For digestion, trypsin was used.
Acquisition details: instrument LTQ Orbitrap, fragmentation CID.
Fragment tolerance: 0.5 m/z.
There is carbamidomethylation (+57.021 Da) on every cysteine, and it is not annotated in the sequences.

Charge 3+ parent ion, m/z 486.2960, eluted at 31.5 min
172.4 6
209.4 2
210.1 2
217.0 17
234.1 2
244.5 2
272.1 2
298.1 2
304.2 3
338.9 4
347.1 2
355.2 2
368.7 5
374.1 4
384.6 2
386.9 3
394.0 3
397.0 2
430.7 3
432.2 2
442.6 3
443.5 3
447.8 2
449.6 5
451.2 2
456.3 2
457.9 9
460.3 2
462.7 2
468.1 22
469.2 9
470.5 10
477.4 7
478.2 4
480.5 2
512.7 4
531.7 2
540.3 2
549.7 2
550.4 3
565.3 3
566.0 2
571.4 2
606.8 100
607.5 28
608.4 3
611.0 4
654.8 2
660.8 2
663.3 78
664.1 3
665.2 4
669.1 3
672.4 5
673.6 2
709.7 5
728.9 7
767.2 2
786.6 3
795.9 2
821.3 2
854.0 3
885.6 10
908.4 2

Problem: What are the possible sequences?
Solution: MINNVVLVGRLTK
P(correct): 90%
Other possibilities: MINNVVLVGRITK 5%
Mass alone cannot separate the I and L versions.

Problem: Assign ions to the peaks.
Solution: 217.0 a2, 394.0 y7^2, 443.5 y8^2, 470.5 b9^2, 606.8 y11^2, 663.3 y12^2, 786.6 y7, 885.6 y8